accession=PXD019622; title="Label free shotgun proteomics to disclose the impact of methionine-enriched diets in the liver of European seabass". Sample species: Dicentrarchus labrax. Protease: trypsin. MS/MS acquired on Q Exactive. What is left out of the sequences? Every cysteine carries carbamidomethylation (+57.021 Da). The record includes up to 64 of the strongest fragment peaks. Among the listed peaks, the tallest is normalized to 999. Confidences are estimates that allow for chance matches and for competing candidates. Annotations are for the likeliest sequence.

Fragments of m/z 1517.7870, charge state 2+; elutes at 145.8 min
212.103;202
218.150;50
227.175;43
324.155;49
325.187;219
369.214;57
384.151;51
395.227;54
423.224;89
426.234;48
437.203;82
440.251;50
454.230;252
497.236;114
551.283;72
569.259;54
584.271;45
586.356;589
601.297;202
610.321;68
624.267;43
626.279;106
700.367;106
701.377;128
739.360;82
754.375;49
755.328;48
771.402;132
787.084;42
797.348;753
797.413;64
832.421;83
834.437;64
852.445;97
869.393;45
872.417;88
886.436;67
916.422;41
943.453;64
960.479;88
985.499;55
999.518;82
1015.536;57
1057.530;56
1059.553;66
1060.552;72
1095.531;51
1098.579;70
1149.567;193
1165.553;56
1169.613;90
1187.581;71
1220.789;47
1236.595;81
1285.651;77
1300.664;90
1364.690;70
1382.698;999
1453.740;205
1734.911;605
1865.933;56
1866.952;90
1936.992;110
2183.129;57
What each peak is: y(2) (218.15) | y(6) (586.36) | y(7) (701.38) | y(8) (832.42) | y(9) (960.48) | y(10) (1059.55) | y(12) (1285.65) | y(13) (1382.70) | y(14) (1453.74) | y(17) (1734.91) | y(18) (1865.93) | y(19) (1936.99) | y(21) (2183.13) | b(2) (227.18) | b(6) (610.32) | b(8) (852.45) | b(9) (999.52) | b(10) (1098.58) | b(11) (1169.61) | b(12) (1300.66) | y(9)-NH3 (943.45) | y(13)-H2O (1364.69) | b(8)-H2O (834.44) | internal PN (212.10) | internal PPE (324.16) | internal PNL (325.19) | internal PSLA (369.21) | internal GDPN (384.15) | internal PPEV (423.22) | internal PSLAA (440.25) | internal PNLE (454.23) | internal PPEVQ (551.28) | internal PNLEF (601.30) | internal PNLEFV (700.37) | y(10) 13C (1060.55) | y(18) 13C (1866.95)
Best candidate: LIGDPNLEFVAMPALAPPEVQMDPSLAAK, probability 0.99
Monoisotopic mass: 3033.5555 Da; Precursor mass error: +1.3 ppm; Intensity explained: 67%; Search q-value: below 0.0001; Measured neutral mass: 3033.559 Da; Residues the ladder does not order: G3-N6, L7-E8, P13-L15, P18-E19, P24-A27, A28-K29